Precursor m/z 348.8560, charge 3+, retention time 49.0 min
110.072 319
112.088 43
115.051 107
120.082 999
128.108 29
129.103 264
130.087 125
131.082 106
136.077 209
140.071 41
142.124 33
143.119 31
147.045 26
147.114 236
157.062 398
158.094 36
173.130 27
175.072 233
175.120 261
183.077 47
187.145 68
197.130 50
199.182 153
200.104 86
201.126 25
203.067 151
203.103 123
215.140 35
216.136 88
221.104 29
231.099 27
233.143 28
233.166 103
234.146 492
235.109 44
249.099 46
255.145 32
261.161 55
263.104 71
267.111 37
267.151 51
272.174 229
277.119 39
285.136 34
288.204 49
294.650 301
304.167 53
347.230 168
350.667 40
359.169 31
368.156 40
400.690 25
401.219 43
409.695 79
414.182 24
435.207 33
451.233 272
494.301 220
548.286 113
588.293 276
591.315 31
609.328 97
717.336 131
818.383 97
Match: LLTEHFER (99%)
Modified residues: none | Mass error: +5.9 ppm | Cleavages seen: 6 of 7 | From protein: TOG domain-containing protein (A0A8R2M1S6) | Precursor neutral mass: 1043.546 Da | Stretches of unproven order: none
Annotated peaks:
175.120	y1
304.167	y2
451.233	y3
588.293	y4
294.650	y4^2
717.336	y5
359.169	y5^2
818.383	y6
409.695	y6^2
158.094	y1-NH3
400.690	y6-H2O^2
199.182	a2
368.156	int(TEH)
414.182	int(EHF)
110.072	imm H
112.088	imm R-NH3
120.082	imm F

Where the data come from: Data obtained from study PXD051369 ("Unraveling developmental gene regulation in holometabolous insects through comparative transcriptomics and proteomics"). Species sampled: Bombyx mori. Sample details: material: whole animal; time: egg, freshly laid (white); stage: egg. Digestion enzyme: trypsin. Which instrument and fragmentation? Orbitrap Exploris 480 and HCD.